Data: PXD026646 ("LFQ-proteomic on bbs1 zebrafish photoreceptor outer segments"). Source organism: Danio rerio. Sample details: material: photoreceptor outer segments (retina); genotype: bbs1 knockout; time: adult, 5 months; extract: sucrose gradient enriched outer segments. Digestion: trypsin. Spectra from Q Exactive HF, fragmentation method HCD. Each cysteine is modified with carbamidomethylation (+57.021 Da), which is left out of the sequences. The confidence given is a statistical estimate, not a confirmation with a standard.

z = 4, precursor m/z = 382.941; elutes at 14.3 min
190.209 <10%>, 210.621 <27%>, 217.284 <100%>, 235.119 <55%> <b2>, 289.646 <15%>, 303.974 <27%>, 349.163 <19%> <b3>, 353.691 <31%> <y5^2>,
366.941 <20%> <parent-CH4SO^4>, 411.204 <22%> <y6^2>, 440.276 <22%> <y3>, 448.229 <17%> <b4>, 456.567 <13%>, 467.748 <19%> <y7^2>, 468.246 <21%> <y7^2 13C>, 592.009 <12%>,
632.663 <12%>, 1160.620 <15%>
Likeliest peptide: PHNVM(+15.99)IDHEHRK
Estimated confidence: firm, 99%
Elemental formula: C64H101N23O19S
Calculated mass: 1527.7365 Da
Bonds covered: 7 of 11
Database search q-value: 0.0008
Observed mass: 1527.735 Da
Stretches of unproven order: P1-H2, H8-E9, H10-K12